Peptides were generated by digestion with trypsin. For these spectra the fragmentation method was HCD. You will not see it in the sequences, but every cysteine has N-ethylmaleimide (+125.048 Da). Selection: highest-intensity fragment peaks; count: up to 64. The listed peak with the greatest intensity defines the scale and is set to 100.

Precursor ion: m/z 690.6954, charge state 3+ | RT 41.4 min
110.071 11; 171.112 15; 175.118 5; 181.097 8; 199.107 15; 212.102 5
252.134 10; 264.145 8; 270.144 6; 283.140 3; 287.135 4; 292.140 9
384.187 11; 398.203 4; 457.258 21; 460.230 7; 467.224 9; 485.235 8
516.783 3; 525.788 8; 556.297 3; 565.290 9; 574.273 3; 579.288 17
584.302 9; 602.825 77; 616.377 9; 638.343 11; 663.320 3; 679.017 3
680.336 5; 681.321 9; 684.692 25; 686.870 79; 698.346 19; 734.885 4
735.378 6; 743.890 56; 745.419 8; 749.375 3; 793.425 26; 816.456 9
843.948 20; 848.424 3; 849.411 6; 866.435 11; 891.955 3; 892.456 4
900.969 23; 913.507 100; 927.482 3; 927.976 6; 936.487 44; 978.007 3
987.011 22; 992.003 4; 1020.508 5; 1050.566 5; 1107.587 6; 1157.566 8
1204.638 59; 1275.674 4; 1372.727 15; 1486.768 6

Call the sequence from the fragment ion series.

The precursor m/z of 690.6954 at charge 3+ translates to a neutral mass of 2069.064 Da.

y ladder, starting at 19.018 for water plus a proton, read from the C-terminus:
y1 175.118: +156.100 = R
y? 616.377: +441.259 = an unassigned stretch
y? 745.419: +129.042 = E
y? 816.456: +71.037 = A
y? 913.507: +97.051 = P
y? 1050.566: +137.059 = H
y? 1107.587: +57.021 = G
y? 1204.638: +97.051 = P
y? 1275.674: +71.036 = A
y? 1372.727: +97.053 = P
y? 1486.768: +114.041 = N
Remaining mass between the last y ion and MH+: 583.30 = an unassigned stretch

Beginning at a proton (1.007), read the b ions from the N-terminus:
b2 199.107: +198.100 = a gap that could be P + T
b3 270.144: +71.037 = A
b4 384.187: +114.043 = N
b5 485.235: +101.048 = T
b6 584.302: +99.067 = V
b7 698.346: +114.044 = N
b9 866.435: +168.089 = a gap that could be A + P
b11 1020.508: +154.073 = a gap that could be G + P
b12 1157.566: +137.058 = H

The steps fix <gap 198.100>ANTVNPAPGHPAE<gap 441.259>R, where a mass stands for residues that they leave open.

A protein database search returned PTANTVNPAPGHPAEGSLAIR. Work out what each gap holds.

- PT: calculated 198.100, observed 198.100
- GSLAI: calculated 441.259, observed 441.259
Its calculated mass is 2069.065 Da, and the precursor gives 2069.064.

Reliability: firm, 99%
Fragment assignments: y9 (913.507); y14(2+) (686.870); y12(2+) (602.825); y12 (1204.638); y15(2+) (743.890); y19(2+) (936.487); y16(2+) (793.425); parent-H2O(3+) (684.692); y18(2+) (900.969); y20(2+) (987.011); y9(2+) (457.258); y17(2+) (843.948); b7 (698.346); b12(2+) (579.288); y14 (1372.727); a2 (171.112); b2 (199.107); y13(2+) (638.343); b9 (866.435); b4 (384.187); imm(H) (110.071); b3-H2O (252.134); PGH internal (292.140); y8 (816.456); b7-NH3 (681.321); b5-H2O (467.224); b6 (584.302); y6 (616.377); y10(2+) (525.788); b12 (1157.566); b2-H2O (181.097); y7 (745.419); b5 (485.235); PAPGH internal (460.230); y19-NH3(2+) (927.976); b3 (270.144); y15-NH3(2+) (735.378); y11 (1107.587); b9-NH3 (849.411); y15 (1486.768); b11 (1020.508); NP internal (212.102); b7-H2O (680.336); y1 (175.118); y10 (1050.566); y15-H2O(2+) (734.885); y18-NH3(2+) (892.456); y13 (1275.674); TAN internal (287.135); y19-H2O(2+) (927.482); NPA internal (283.140); y10-H2O(2+) (516.783); y20-H2O(2+) (978.007); b9-H2O (848.424)